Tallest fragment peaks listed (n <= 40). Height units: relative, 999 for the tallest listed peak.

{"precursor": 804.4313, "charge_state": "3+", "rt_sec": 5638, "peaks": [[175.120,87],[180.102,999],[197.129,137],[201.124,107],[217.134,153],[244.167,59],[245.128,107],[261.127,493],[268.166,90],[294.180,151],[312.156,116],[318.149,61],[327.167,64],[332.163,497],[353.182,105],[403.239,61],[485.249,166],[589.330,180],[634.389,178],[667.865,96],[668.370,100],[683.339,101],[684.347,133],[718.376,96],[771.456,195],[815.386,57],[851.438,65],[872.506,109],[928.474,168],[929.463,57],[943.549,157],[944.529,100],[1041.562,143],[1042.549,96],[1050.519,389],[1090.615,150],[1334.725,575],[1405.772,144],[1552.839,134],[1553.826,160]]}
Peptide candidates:
1. LM(ox)AVESLVFAPFFATHGGILFK [very strong, 99%]
Modified residues: oxidation on M2; Formula: C117H175N25O28S; Monoisotopic mass: 2410.2759 Da; Order not fixed by the main ion series: L1-M2, V4-V8, P11-F12, G17-L20, F21-K22
Assigned peaks: [(294.180, "y2"), (634.389, "y6"), (771.456, "y7"), (872.506, "y8"), (943.549, "y9"), (1090.615, "y10"), (1334.725, "y12"), (667.865, "y12++"), (1405.772, "y13"), (1552.839, "y14"), (261.127, "b2"), (332.163, "b3"), (197.129, "b2-CH4SO"), (268.166, "b3-CH4SO"), (201.124, "internal SL"), (217.134, "internal PF-CO"), (245.128, "internal PF"), (318.149, "internal M(ox)AV"), (668.370, "y12++ 13C")]

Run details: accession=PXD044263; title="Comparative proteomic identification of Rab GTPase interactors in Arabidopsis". The origin of the sample is Arabidopsis thaliana. Experimental condition: strain: Col-0; material: roots; treatment: naphthyl acetic acid; dose: 5 µM; time: 3 days after treatment (17 days growth); medium: 0.3x Murashige and Skoog, 1% sucrose, liquid; extract: anti-GFP co-immunoprecipitation of crosslinked microsomes. Proteins were subjected to digestion with trypsin. Acquisition was done on Q Exactive.